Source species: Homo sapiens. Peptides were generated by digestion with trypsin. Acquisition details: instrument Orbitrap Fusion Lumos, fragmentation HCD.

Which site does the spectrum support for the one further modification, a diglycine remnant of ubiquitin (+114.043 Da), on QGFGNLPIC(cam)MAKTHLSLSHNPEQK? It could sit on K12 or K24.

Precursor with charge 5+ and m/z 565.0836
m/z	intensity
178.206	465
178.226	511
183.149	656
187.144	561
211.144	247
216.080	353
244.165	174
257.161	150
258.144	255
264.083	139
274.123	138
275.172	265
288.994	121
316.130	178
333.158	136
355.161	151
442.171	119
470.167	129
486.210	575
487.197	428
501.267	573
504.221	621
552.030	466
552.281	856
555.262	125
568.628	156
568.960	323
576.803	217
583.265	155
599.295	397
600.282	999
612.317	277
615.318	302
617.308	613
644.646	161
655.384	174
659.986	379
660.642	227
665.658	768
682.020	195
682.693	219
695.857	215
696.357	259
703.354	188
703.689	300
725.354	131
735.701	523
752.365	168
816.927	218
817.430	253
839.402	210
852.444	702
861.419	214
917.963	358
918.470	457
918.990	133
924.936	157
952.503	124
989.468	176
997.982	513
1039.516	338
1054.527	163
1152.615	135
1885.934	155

The ions y2 at 275.172, y4 at 501.267 and y9 at 1039.516 fit K12 and not K24. QGFGNLPIC(cam)MAK(gg)THLSLSHNPEQK, with K12 as the site.

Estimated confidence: 99%
Labelled peaks: {"600.282": "b6-NH3", "665.658": "y16+++", "852.444": "y14++", "183.149": "internal LP-CO", "504.221": "b5", "617.308": "b6", "486.210": "b5-H2O", "501.267": "y4", "735.701": "y18+++", "997.982": "y16++", "918.470": "y15++ M+1", "487.197": "b5-NH3", "599.295": "b6-H2O", "917.963": "y15++", "1039.516": "y9", "615.318": "y5", "703.689": "y17+++ M+1", "612.317": "y15+++", "275.172": "y2", "696.357": "b7-H2O", "258.144": "y2-NH3", "817.430": "y13++ M+1", "211.144": "internal LP", "816.927": "y13++", "576.803": "y10++", "695.857": "y12++", "839.402": "y7", "703.354": "y17+++", "316.130": "b3-NH3", "989.468": "y16-NH3++", "752.365": "y6", "1054.527": "y17++", "568.628": "y14+++", "355.161": "internal PEQ", "257.161": "y2-H2O", "274.123": "internal IC(cam)", "333.158": "b3", "1152.615": "y10"}